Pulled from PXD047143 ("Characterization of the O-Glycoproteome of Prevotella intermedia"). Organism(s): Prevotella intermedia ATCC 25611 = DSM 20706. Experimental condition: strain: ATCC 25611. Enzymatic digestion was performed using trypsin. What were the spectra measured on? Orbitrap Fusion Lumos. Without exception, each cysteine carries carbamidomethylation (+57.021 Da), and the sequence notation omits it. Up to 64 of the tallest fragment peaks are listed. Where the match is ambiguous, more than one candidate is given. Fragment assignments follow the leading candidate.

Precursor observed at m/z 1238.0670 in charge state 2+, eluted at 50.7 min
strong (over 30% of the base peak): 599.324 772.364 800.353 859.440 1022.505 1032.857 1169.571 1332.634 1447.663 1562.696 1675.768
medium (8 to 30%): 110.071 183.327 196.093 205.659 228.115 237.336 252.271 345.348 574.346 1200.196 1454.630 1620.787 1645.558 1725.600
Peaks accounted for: 599.324 [y6] | 859.440 [y8] | 1022.505 [y9] | 1169.571 [y10] | 1332.634 [y11] | 1447.663 [y12] | 1562.696 [y13] | 1675.768 [y14] | 800.353 [b7] | 772.364 [a7] | 110.071 [imm. H]
Peptide: YDVDGLHIDDYFYPYPAAGQR
Probability correct: 90%
Observed mass: 2474.119 Da | Residues whose order the peaks leave open: Y1-H7, P14-Y15, P16-R21